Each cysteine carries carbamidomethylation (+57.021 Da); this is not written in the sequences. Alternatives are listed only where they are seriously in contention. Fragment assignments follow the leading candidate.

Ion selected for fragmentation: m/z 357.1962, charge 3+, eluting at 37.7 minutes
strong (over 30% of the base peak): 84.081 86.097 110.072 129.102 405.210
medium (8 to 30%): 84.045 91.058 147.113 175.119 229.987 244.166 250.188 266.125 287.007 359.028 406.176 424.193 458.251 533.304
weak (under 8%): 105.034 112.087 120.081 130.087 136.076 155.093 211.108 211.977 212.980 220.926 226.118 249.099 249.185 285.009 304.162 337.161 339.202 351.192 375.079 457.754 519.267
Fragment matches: immonium L/I at 86.097 | immonium H at 110.072 | y3 at 405.210 | immonium K-NH3 at 84.081 | y1 at 175.119 | y4 at 533.304 | b2 at 266.125 | b4 at 424.193 | y8-NH3++ at 458.251 | immonium E-H2O at 84.045 | y2 at 304.162 | b2-NH3 at 249.099 | y8-H2O++ at 457.754 | precursor-H2O+++ at 351.192 | b3 at 337.161 | b5-H2O at 519.267 | immonium R-NH3 at 112.087
Best candidate: HQASLKTER
Reliability: 0.99
Lower-ranked matches: nothing close
Modified residues: none
Theoretical neutral mass: 1068.5676 Da
Explained intensity: 55%
Cleavages seen: 7 of 8
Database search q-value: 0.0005
Precursor neutral mass: 1068.567 Da
Stretches of unproven order: H1-Q2

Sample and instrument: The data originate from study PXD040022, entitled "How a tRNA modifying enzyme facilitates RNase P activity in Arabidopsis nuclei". Origin (species): Nicotiana benthamiana. Recorded for this sample: material: leaves; extract: immunoprecipitation. Proteins were proteolysed with trypsin. Spectrometer: Q Exactive.